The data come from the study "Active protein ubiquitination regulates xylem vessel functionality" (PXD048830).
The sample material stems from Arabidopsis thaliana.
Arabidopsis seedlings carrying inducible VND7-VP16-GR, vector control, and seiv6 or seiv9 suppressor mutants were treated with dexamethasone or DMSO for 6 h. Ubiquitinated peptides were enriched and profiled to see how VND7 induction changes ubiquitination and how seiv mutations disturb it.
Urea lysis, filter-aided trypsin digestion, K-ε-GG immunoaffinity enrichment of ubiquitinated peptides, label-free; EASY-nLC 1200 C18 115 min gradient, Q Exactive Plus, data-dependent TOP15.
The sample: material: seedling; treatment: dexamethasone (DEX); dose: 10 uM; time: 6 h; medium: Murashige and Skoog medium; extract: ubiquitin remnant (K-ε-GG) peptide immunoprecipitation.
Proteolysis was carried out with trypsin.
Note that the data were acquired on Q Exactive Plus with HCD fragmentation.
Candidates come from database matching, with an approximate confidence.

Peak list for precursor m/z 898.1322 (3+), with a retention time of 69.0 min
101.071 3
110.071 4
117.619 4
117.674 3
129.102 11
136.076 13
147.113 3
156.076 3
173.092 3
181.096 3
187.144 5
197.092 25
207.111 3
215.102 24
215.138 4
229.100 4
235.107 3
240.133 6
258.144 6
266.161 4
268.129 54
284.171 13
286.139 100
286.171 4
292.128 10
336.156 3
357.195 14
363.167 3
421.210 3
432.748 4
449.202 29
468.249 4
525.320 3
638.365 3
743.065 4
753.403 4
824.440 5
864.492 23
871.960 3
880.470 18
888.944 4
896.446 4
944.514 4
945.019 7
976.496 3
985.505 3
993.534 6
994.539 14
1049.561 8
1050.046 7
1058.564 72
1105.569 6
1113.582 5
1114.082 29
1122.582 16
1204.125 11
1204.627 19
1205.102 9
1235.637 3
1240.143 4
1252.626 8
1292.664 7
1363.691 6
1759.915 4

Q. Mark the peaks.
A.
- 147.113: y1 +K
- 284.171: y2 +H
- 525.320: y4 +QI
- 864.492: y7 +PLE
- 432.748: y7 2+
- 993.534: y8 +E
- 1122.582: y9 +E
- 1292.664: y11 +GL
- 1759.915: y15
- 880.470: y15 2+
- 944.514: y16 2+ +K
- 1058.564: y18 2+ +PM
- 1204.125: y20 2+ +YQ
- 215.102: b2 +[+42.0106]-AT
- 286.139: b3 +A
- 449.202: b4 +Y
- 1205.102: b21 2+
- 129.102: y1-H2O
- 266.161: y2-H2O
- 976.496: y8-NH3
- 871.960: y15-NH3 2+
- 1049.561: y18-H2O 2+
- 1050.046: y18-NH3 2+
- 1113.582: y19-H2O 2+
- 1114.082: y19-NH3 2+
- 197.092: b2-H2O
- 268.129: b3-H2O
- 258.144: a3
- 421.210: a4
- 173.092: int TA
- 207.111: int AY-CO
- 229.100: int PM
- 235.107: int AY
- 292.128: int YQ
- 336.156: int TAY
- 357.195: int PMK
- 363.167: int AYQ
- 638.365: int PGK[+114.0429]AGL
- 753.403: int PMKPGK[+114.0429]
- 101.071: Q immonium
- 110.071: H immonium
- 136.076: Y immonium
- 945.019: y16 2+ M+1
- 1204.627: y20 2+ M+1

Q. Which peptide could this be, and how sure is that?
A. [+42.0106]-ATAYQPMKPGK[+114.0429]AGLEEPLEQIHK - almost certain, 99%

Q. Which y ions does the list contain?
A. y1, y2, y4, y7, y8, y9, y11, y15, y16, y18 and y20.